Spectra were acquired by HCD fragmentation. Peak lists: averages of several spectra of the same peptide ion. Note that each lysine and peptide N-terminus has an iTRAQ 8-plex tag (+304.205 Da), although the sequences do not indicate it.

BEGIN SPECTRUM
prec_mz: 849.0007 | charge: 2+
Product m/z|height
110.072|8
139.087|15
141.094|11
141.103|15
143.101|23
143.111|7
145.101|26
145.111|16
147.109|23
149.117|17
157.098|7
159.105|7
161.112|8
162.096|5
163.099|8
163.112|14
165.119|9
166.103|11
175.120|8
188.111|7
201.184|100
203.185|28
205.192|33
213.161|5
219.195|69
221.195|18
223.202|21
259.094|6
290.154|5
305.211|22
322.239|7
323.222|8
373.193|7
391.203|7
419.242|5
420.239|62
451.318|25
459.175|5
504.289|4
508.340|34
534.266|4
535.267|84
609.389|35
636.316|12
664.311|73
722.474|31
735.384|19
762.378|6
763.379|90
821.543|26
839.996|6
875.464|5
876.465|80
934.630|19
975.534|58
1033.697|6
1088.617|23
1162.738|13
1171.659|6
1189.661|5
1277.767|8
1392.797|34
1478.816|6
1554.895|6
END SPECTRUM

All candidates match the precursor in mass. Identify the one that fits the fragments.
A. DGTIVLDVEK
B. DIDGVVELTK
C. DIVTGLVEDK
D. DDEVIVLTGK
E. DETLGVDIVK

Select D (DDEVIVLTGK). Matches (b and y ions) = 3 for A, 3 for B, 3 for C, 17 for D and 3 for E.

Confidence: 99%
Peak assignments:
  213.161 internal VI
  305.211 tag ion
  420.239 b1
  451.318 y1
  508.340 y2
  535.267 b2
  609.389 y3
  636.316 a3
  664.311 b3
  722.474 y4
  735.384 a4
  763.379 b4
  821.543 y5
  839.996 parent-H2O++
  876.465 b5
  934.630 y6
  975.534 b6
  1033.697 y7
  1088.617 b7
  1162.738 y8
  1171.659 b8-H2O
  1189.661 b8
  1277.767 y9